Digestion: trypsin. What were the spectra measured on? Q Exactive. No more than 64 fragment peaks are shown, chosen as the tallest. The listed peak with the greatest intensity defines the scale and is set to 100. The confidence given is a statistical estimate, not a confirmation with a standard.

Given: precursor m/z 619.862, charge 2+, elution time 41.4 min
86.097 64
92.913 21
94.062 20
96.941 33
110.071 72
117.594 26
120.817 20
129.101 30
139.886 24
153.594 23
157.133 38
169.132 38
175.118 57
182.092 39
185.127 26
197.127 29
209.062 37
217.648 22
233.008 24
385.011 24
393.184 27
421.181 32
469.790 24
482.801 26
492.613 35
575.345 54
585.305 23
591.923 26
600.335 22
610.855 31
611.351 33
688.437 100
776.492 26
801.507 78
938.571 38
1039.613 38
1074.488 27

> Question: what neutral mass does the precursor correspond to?
1237.709 Da, i.e. (m/z − 1.00728) × 2.

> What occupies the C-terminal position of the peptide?
The residue is arginine (R).

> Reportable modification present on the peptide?
Nope.

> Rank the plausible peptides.
QATHLLSTLVR, 99%

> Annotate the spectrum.
86.097  imm L/I
110.071  imm H
175.118  y1
182.092  b2-H2O
421.181  b4-NH3
469.790  y8++
575.345  y5
610.855  p-H2O++
611.351  p-NH3++
688.437  y6
801.507  y7
938.571  y8
1039.613  y9

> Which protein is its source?
histidine kinase (NITMOv2_0513, A0A0K2G7X2), residues 321 to 331.

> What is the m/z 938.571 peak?
The signal at m/z 938.571 corresponds to y8, namely the last 8 residues (HLLSTLVR), charge 1+.

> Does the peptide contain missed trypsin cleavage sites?
There are none.

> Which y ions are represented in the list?
y1, y5, y6, y7, y8 and y9.